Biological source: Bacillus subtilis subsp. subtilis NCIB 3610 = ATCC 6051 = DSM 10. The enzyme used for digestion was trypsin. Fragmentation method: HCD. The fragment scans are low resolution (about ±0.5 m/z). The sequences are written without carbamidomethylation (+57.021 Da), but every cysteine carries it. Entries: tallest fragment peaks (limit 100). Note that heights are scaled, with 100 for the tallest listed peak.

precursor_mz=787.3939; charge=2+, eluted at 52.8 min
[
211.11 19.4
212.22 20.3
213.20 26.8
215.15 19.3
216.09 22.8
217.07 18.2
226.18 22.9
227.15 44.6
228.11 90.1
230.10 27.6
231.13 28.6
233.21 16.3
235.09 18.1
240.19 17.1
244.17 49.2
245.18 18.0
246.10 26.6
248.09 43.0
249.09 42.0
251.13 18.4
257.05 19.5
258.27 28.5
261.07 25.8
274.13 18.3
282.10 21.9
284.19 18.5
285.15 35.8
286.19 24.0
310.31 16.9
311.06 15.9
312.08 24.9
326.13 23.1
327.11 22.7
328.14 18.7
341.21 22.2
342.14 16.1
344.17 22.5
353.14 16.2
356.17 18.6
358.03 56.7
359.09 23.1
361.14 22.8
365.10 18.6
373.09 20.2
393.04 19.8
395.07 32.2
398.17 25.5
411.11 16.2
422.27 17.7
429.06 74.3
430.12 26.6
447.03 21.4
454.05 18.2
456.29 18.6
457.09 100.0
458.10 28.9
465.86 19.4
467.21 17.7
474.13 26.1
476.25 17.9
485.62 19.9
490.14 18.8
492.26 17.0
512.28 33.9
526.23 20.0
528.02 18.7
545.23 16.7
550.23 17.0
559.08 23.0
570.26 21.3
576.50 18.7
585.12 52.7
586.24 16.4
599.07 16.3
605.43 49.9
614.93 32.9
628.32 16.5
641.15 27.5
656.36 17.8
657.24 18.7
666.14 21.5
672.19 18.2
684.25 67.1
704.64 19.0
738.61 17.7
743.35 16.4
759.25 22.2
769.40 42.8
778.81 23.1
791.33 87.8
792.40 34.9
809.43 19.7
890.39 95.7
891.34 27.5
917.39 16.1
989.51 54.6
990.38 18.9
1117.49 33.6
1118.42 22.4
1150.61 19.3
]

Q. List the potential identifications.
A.
- (pyro)-QDMVQVVSVDELTK (prob. 99%)

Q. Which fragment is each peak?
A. 230.10: y2-H2O, 248.09: y2, 344.17: y3-NH3, 358.03: b3, 361.14: y3, 457.09: b4, 458.10: b4 isotope, 490.14: y4, 585.12: b5, 586.24: b5 isotope, 605.43: y5, 666.14: b6-H2O, 684.25: b6, 791.33: y7, 792.40: y7 isotope, 890.39: y8, 891.34: y8 isotope, 989.51: y9, 990.38: y9 isotope, 1117.49: y10, 1118.42: y10 isotope

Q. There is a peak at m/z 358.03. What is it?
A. m/z: 358.03 | Ion: b3 | Description: the first 3 residues (QDM), charge 1+